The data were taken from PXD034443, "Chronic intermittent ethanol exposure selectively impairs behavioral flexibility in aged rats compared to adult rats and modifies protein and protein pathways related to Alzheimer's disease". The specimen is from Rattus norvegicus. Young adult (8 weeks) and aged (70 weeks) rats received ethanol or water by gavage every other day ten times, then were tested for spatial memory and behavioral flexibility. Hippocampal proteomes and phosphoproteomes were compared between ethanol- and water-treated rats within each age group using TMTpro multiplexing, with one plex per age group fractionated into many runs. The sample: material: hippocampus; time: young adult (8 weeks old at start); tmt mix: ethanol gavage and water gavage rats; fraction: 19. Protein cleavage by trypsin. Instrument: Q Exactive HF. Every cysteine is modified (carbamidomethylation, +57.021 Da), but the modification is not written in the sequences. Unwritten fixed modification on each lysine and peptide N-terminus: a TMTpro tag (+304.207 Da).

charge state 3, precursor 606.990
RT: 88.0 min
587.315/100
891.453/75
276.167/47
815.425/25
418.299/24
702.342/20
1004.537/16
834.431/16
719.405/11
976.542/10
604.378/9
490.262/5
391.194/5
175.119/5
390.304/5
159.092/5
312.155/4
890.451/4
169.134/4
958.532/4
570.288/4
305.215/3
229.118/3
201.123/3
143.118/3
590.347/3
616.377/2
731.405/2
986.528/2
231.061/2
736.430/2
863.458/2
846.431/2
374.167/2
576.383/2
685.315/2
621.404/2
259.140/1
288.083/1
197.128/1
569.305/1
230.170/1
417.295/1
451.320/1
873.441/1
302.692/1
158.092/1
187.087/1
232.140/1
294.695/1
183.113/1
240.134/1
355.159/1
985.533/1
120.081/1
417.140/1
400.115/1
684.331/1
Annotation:
| m/z | ion |
|---|---|
| 587.315 | y5 |
| 891.453 | b5 |
| 276.167 | y2 |
| 815.425 | y7 |
| 418.299 | b1 |
| 702.342 | y6 |
| 1004.537 | b6 |
| 834.431 | b4 |
| 719.405 | b3 |
| 976.542 | a6 |
| 604.378 | b2 |
| 490.262 | y4 |
| 391.194 | y3 |
| 175.119 | y1 |
| 390.304 | a1 |
| 159.092 | immonium W |
| 312.155 | int. DPV |
| 169.134 | int. PV-CO |
| 570.288 | y5-NH3 |
| 305.215 | cleaved tag |
| 229.118 | int. ID |
| 201.123 | int. ID-CO |
| 986.528 | b6-H2O |
| 231.061 | int. DD |
| 863.458 | a5 |
| 374.167 | y3-NH3 |
| 576.383 | a2 |
| 685.315 | y6-NH3 |
| 259.140 | y2-NH3 |
| 288.083 | int. DDG |
| 197.128 | int. PV |
| 569.305 | y5-H2O |
| 873.441 | b5-H2O |
| 158.092 | y1-NH3 |
| 985.533 | y9 |
| 417.140 | int. WDD |
| 684.331 | y6-H2O |
Candidates:
1) LWDDGIIDPVDTR	99%
PTMs: only the fixed ones
Elemental formula: C75[13C]7H128N18[15N]2O26
Calculated mass: 1817.9484 Da
Matched intensity: 92%
Protein match: Methylcrotonoyl-CoA carboxylase beta chain, mitochondrial (Mccc2, Q5XIT9)
Protein's organism: Rattus norvegicus
Precursor neutral mass: 1817.948 Da